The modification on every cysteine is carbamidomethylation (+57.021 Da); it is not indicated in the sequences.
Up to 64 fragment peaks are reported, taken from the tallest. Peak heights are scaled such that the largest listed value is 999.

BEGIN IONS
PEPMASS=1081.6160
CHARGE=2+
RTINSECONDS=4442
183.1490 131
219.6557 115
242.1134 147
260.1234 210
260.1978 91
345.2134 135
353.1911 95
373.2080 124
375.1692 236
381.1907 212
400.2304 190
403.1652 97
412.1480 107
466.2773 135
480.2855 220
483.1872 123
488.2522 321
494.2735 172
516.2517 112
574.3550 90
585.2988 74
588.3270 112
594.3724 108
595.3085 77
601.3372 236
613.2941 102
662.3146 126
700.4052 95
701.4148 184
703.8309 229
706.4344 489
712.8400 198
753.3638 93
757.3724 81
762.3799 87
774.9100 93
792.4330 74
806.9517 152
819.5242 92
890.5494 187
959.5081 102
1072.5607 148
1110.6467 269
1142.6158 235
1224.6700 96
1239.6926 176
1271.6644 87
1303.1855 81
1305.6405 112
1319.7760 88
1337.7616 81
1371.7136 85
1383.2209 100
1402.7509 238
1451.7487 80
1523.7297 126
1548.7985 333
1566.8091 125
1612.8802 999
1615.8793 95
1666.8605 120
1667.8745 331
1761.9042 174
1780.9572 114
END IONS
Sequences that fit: {"VTHIVPIYEGYALPHAILR": 0.90}
PTMs: none
Calculated mass: 2161.2048 Da
Precursor mass error: +5.8 ppm
Share of listed intensity explained: 27%
Source protein: Beta-actin-like protein 2 (ACTBL2, Q562R1)
Protein's organism: Homo sapiens
Precursor neutral mass: 2161.217 Da
Peptide ends: one end was not made by the enzyme
Order not fixed by the main ion series: V1-V5, P6-I7, G10-Y11, P14-A16, I17-R19
Fragment assignments: 706.4344 = y6+, 806.9517 = y14++, 819.5242 = y7+, 890.5494 = y8+, 1110.6467 = y10+, 1239.6926 = y11+, 1402.7509 = y12+, 1612.8802 = y14+, 1761.9042 = b16+

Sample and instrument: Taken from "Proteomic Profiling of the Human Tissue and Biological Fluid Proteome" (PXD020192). Sampled organism(s): Homo sapiens. Recorded for this sample: material: frontal cortex; clinical group: normal. Peptides were generated by digestion with trypsin. Recorded with HCD fragmentation (instrument: Q Exactive HF).